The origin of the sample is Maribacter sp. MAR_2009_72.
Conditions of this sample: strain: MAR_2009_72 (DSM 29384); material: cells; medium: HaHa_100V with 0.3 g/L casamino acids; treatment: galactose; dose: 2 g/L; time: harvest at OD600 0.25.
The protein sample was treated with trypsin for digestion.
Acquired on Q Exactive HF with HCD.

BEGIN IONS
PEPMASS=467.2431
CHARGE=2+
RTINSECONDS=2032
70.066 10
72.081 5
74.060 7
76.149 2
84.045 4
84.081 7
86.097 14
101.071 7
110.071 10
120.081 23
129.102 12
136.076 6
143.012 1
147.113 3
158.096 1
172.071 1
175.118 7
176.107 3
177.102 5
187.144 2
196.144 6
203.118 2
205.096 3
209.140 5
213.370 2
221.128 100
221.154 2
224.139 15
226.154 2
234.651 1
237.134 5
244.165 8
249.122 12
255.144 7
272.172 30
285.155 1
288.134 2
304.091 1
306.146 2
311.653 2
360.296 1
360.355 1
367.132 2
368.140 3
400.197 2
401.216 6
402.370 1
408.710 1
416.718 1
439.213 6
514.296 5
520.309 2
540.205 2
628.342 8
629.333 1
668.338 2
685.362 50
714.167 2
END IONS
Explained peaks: 70.066 [imm(P)], 74.060 [a1], 84.045 [imm(E-H2O)], 86.097 [imm(L/I)], 120.081 [imm(F)], 172.071 [int GN], 175.118 [y1], 177.102 [int FG-CO], 205.096 [int FG], 221.128 [a2], 249.122 [b2], 255.144 [y2-NH3], 272.172 [y2], 285.155 [int GNL], 288.134 [b3-H2O], 306.146 [b3], 401.216 [y3], 416.718 [y7^2], 514.296 [y4], 628.342 [y5], 668.338 [y6-NH3], 685.362 [y6]
ID: TFGNLEPR (99%)
Modified residues: none
Formula: C41H64N12O13
Share of listed intensity explained: 69%
Bond coverage: 7 of 7
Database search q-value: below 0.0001
Precursor neutral mass: 932.472 Da